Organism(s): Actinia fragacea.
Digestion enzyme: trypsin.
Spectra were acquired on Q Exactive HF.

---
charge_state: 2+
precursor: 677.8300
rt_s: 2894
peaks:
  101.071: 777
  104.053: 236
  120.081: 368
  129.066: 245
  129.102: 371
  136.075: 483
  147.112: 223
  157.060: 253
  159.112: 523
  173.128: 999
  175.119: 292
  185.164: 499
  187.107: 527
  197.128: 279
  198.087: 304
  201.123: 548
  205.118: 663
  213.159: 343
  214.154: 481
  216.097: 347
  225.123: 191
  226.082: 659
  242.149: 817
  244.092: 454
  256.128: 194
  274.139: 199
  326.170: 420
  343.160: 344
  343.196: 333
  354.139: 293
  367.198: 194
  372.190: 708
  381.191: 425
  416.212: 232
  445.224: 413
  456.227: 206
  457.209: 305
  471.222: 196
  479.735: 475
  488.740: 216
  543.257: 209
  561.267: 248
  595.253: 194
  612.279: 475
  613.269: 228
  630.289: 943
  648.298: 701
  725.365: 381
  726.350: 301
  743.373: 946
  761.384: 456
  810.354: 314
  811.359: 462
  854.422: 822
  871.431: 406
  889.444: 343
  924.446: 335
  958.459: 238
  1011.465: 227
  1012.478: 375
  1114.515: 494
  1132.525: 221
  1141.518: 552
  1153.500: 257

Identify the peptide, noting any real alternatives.
QLTMSSIQSSSVS
Probability correct: 0.99
Alternatives: none

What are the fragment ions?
{"101.071": "a1+", "104.053": "Imm-M", "187.107": "y2-H2O+", "205.118": "y2+", "214.154": "a2+", "225.123": "b2-NH3+", "242.149": "b2+", "274.139": "y3-H2O+", "326.170": "b3-NH3+", "343.196": "b3+", "416.212": "int. SSIQ", "456.227": "b4-H2O+", "457.209": "b4-NH3+", "543.257": "b5-H2O+", "561.267": "b5+", "630.289": "b6-H2O+", "648.298": "b6+", "743.373": "b7-H2O+", "761.384": "b7+", "871.431": "b8-H2O+", "889.444": "b8+", "958.459": "b9-H2O+", "1132.525": "b11-H2O+"}

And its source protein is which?
Major antigen-like (LOC116302485, A0A6P8ILG1, Actinia tenebrosa), residues 2726 to 2738.

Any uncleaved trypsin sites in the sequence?
Missed cleavages: none.